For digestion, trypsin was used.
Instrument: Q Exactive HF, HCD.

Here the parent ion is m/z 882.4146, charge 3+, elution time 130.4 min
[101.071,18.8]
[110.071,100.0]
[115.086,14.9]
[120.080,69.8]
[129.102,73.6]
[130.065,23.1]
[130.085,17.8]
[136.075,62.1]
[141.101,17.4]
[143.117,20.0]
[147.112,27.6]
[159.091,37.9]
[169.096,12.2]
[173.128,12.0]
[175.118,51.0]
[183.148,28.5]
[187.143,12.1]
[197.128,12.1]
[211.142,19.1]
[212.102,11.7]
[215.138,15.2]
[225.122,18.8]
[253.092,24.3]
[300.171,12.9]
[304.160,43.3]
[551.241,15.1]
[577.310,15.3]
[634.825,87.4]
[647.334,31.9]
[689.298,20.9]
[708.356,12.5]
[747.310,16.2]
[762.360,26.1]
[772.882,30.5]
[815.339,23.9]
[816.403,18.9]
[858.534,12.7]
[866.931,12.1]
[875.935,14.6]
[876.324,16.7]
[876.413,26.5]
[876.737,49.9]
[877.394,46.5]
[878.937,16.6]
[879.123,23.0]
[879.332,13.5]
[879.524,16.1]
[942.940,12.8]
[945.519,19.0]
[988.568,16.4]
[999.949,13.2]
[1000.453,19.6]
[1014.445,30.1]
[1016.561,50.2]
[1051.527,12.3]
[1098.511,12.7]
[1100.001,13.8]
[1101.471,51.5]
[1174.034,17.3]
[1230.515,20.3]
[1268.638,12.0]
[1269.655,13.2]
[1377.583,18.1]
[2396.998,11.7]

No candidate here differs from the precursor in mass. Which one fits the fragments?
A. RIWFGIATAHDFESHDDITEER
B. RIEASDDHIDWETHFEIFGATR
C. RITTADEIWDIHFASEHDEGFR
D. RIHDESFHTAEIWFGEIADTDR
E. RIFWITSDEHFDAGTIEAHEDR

RIWFGIATAHDFESHDDITEER (A).

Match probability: 0.99
Matched peaks: immonium H at 110.071, b11++ at 634.825, immonium F at 120.080, y9 at 1101.471, y1 at 175.118, b9 at 1016.561, precursor-NH3+++ at 876.737, y7 at 877.394, y2 at 304.160, immonium W at 159.091, y5 at 647.334, b13++ at 772.882, y8 at 1014.445, precursor-H2O+++ at 876.413, y6 at 762.360, internal-HD at 253.092, y13++ at 815.339, y11++ at 689.298, y10 at 1230.515, b17++ M+1 at 1000.453, b8 at 945.519, b14++ at 816.403, y11 at 1377.583, a9 at 988.568, b10++ at 577.310, internal-IT at 215.138, y9++ at 551.241, b15-H2O++ at 875.935, b17++ at 999.949, internal-IW at 300.171, b19-NH3++ at 1098.511, b12++ at 708.356, internal-IT-CO at 187.143, internal-IT-H2O at 197.128, b11 at 1268.638